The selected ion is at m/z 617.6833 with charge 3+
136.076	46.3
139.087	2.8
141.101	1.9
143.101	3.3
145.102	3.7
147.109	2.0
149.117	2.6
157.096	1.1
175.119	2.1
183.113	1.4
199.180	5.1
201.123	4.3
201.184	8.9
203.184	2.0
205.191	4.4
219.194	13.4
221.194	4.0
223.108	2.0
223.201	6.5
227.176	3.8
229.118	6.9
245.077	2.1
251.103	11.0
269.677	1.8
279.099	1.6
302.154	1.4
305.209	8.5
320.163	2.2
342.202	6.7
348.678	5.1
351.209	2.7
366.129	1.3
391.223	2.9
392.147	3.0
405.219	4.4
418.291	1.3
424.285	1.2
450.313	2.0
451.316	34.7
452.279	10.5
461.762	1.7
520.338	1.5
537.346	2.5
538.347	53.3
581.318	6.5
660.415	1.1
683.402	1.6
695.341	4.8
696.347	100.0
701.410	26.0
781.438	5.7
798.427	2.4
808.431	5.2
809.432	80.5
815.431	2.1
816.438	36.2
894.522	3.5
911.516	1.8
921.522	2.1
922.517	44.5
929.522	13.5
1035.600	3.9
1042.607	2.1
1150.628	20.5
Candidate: (itraq8)-FEDILLDYSK(itraq8)
Estimated probability: 0.99
Alternatives: nothing close
Modified residues: an iTRAQ 8-plex tag on the N-terminus and an iTRAQ 8-plex tag on K10
Theoretical neutral mass: 1850.0287 Da
Intensity explained: 84%
Bond coverage: 9 of 9
Measured neutral mass: 1850.028 Da
Order taken from the database: none
Interpreted peaks:
| m/z | ion |
|---|---|
| 136.076 | immonium Y |
| 199.180 | int(IL-CO) |
| 201.123 | int(DI-CO) |
| 223.108 | int(YS-CO) |
| 227.176 | int(IL) |
| 229.118 | int(DI) |
| 245.077 | int(ED) |
| 251.103 | int(YS) |
| 269.677 | y2++ |
| 279.099 | int(DY) |
| 305.209 | tag ion |
| 342.202 | y3-H2O++ |
| 351.209 | y3++ |
| 366.129 | int(DYS) |
| 424.285 | a1 |
| 451.316 | y1 |
| 452.279 | b1 |
| 520.338 | y2-H2O |
| 538.347 | y2 |
| 581.318 | b2 |
| 683.402 | y3-H2O |
| 696.347 | b3 |
| 701.410 | y3 |
| 781.438 | a4 |
| 798.427 | y4-H2O |
| 809.432 | b4 |
| 816.438 | y4 |
| 894.522 | a5 |
| 911.516 | y5-H2O |
| 922.517 | b5 |
| 929.522 | y5 |
| 1035.600 | b6 |
| 1042.607 | y6 |
| 1150.628 | b7 |

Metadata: The sample was taken from Phaeodactylum tricornutum. Sample conditions: material: cells. Digestion of the proteins employed trypsin. The instrument was LTQ Orbitrap Velos.